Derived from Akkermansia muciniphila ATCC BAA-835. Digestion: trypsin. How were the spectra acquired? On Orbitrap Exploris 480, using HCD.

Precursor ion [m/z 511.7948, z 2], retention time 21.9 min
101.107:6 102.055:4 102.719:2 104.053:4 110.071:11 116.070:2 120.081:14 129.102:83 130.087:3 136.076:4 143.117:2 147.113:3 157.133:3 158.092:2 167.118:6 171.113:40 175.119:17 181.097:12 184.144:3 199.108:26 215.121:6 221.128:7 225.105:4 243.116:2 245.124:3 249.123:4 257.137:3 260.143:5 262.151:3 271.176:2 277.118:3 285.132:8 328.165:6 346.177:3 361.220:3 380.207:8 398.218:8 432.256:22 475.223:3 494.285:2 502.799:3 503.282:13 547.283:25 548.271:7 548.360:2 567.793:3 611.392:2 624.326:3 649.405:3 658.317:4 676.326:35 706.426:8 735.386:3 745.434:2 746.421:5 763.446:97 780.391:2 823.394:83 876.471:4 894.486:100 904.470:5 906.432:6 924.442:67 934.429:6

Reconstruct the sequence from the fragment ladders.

The precursor at m/z 511.7948 with charge 2+ has a neutral mass of 1021.575 Da.

y ions, from the C-terminus, starting at water plus a proton (19.018):
y1 175.119: +156.101 = R
y 548.360: +373.241 = residues not identified by this step
y 649.405: +101.045 = T
y 706.426: +57.021 = G
y 763.446: +57.020 = G
y 894.486: +131.040 = M
How far from the last y ion to MH+? 128.10 = K

With a proton (1.007) as the starting point, the b ladder from the N-terminus reads:
b2 260.143: +259.136 = a gap that fits K + M (order open)
b 735.386: +475.243 = residues not identified by this step
The last b ion falls 269.19 short of MH+ minus water, which corresponds to a gap that fits L/I + R (order open)

Given the precursor mass, the b ion at 735.386 and the y ion at 548.360 break bonds that are 260.16 apart: a gap that fits F + L/I (order open)
Given the precursor mass, the b ion at 735.386 and the y ion at 175.119 break bonds that are 113.08 apart: L/I

Sequence with mass gaps: KMGGT[260.16 Da]LR. L stands for leucine or isoleucine, which have the same mass.

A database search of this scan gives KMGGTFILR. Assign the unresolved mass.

- FI: calculated 260.152, observed 260.16
Total: 1021.574 Da calculated, 1021.575 Da from the precursor.

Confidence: 0.99
Assignments: 101.107 a1; 104.053 imm(M); 120.081 imm(F); 158.092 y1-NH3; 175.119 y1; 243.116 b2-NH3; 260.143 b2; 271.176 y2-NH3; 503.282 parent-NH3++; 548.360 y4; 649.405 y5; 706.426 y6; 735.386 b7; 745.434 y7-H2O; 746.421 y7-NH3; 763.446 y7; 876.471 y8-H2O; 894.486 y8